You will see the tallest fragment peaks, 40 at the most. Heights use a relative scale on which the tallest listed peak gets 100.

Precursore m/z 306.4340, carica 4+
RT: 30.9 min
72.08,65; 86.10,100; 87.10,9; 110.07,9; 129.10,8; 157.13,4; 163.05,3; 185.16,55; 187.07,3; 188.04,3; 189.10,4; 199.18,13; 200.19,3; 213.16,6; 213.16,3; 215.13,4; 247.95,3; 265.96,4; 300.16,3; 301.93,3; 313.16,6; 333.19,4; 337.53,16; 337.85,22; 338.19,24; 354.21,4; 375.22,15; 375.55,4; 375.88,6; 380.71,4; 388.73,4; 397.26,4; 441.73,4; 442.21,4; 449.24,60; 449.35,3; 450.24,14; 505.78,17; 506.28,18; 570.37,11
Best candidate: VILCSHLGRPK
Estimated probability: 0.90
PTMs: none
Precursor error: +4.3 ppm
Matched intensity: 73%
Cleavages seen: 5 of 10
Protein: Phosphoglycerate kinase (L484_003013, W9QWX1)
Location: 59-69
Observed mass: 1221.707 Da
Order not fixed by the main ion series: C4-S5, L7-K11
Interpreted peaks: imm L/I (86.10), imm V (72.08), y8^2+ (449.24), a2 (185.16), y9^2+ isotope (506.28), y9^2+ (505.78), y9^3+ (337.53), y10^3+ (375.22), y5 (570.37), imm L/I isotope (87.10), imm H (110.07), y1-18 (129.10), b2 (213.16), y7-18^2+ (388.73), y6^2+ (354.21), precursor-18^4+ (301.93)

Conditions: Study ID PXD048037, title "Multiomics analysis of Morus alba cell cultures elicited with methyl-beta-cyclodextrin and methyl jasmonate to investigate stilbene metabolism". Sample organism: Morus alba. The proteins were cleaved with trypsin. These are CID spectra acquired on 6550 iFunnel Q-TOF LC/MS.